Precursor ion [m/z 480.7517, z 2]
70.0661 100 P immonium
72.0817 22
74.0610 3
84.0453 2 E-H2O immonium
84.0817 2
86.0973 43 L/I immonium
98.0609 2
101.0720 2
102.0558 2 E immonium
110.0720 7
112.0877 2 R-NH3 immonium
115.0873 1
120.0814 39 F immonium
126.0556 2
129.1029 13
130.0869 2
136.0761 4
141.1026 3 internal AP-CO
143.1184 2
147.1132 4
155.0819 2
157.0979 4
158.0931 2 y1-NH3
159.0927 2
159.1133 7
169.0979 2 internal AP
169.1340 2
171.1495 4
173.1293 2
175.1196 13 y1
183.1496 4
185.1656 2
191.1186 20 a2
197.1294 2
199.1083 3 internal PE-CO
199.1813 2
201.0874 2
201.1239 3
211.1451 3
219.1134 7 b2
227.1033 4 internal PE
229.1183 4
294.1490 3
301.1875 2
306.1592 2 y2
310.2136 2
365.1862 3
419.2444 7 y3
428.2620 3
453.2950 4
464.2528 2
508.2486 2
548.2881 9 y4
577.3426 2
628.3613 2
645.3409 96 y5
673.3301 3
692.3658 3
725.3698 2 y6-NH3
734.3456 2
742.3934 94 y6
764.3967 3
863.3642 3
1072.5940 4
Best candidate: FAPPEIMR - 99%
Chemical formula: C44H69N11O11S
Calculated monoisotopic mass: 959.4899 Da
Error: -1.1 ppm
Intensity explained: 75%
Backbone bonds with an ion: 6 of 7
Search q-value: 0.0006
Organism: Streptomyces rimosus
Measured neutral mass: 959.489 Da
Stretches of unproven order: F1-A2

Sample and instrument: In terms of species, the sample is from Streptomyces rimosus subsp. rimosus. Conditions of this sample: material: cells. Proteolysis was carried out with trypsin. Acquisition was done on Q Exactive HF. Fragment m/z values are singly charged equivalents where a charge could be assigned, and as recorded otherwise.